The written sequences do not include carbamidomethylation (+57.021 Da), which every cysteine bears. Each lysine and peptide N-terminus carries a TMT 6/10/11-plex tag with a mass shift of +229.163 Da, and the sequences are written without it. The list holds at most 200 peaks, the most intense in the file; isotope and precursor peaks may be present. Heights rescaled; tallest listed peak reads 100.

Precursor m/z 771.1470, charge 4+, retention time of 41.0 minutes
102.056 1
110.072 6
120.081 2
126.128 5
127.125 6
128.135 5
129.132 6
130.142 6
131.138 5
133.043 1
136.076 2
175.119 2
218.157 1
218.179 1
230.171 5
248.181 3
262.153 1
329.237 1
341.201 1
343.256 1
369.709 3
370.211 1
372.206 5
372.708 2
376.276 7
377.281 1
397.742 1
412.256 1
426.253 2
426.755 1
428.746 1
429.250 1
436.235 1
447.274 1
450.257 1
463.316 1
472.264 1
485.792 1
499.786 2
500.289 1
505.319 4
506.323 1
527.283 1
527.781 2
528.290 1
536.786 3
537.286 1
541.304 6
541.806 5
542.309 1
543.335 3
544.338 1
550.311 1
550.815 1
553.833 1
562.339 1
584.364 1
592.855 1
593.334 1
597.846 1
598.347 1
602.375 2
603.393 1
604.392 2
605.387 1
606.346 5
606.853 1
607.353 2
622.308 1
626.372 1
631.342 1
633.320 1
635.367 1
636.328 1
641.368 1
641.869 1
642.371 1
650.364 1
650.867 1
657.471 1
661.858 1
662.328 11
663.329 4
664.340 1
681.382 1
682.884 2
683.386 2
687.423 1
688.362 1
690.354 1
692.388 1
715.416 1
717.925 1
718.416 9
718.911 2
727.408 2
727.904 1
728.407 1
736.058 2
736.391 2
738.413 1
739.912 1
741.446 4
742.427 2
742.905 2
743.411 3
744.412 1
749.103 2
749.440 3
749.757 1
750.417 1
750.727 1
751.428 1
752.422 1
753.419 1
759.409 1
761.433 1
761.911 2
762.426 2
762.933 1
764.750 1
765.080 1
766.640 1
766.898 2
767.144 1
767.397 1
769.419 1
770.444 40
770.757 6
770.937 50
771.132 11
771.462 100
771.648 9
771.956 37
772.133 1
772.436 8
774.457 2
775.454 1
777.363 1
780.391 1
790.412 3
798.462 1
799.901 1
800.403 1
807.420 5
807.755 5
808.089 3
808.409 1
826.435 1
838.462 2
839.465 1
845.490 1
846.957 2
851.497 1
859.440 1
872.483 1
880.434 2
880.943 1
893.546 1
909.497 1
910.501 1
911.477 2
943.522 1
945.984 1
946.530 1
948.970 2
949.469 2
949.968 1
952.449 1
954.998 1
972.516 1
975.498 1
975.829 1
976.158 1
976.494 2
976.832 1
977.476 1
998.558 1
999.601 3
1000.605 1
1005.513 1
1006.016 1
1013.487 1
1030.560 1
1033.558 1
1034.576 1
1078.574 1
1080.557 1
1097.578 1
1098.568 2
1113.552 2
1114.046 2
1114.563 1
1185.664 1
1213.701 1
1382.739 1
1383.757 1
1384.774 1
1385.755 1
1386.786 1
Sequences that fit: no reliable match
Precursor neutral mass: 3080.559 Da

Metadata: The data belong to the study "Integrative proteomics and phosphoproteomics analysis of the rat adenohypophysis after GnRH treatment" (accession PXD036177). The sample was sourced from Rattus norvegicus. Peptides were generated by digestion with trypsin. Data were collected with HCD fragmentation on Q Exactive HF.